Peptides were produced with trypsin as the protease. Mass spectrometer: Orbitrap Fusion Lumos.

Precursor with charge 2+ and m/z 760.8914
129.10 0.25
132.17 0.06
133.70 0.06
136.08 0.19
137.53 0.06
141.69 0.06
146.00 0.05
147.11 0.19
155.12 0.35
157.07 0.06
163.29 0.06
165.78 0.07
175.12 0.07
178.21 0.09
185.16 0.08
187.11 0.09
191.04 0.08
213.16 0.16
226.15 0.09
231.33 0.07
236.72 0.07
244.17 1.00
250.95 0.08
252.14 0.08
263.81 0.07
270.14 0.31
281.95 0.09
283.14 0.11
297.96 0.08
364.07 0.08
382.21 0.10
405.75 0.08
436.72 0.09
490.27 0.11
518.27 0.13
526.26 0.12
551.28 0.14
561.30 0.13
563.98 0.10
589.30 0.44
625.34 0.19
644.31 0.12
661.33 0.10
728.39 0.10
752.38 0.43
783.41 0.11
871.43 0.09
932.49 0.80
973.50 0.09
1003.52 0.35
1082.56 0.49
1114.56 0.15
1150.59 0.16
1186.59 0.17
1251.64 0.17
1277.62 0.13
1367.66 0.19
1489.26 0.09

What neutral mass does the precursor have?
1519.768 Da, which is the difference m/z − 1.00728 multiplied by 2.

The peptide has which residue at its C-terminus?
Lysine (K)

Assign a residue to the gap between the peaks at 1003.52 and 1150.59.
The residue mass of phenylalanine (F) is 147.07, which matches the gap of 147.07.

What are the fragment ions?
y1-H2O+ 129.10
Y immonium 136.08
y1+ 147.11
b1+ 155.12
int VS 187.11
y2-H2O+ 226.15
y2+ 244.17
b2-H2O+ 252.14
b2+ 270.14
int PAN 283.14
int PANV 382.21
a4+ 490.27
b4+ 518.27
int PANVSG 526.26
y5+ 551.28
a5+ 561.30
b5+ 589.30
prec-NH3++ 752.38
b8+ 871.43
y9+ 932.49
y10+ 1003.52
b11+ 1114.56
y11+ 1150.59
y12+ 1251.64
b12+ 1277.62

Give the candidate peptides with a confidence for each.
  [+26.0157]-KDTFAPANVSGYPK - strong

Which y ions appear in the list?
y1, y2, y5, y9, y10, y11 and y12.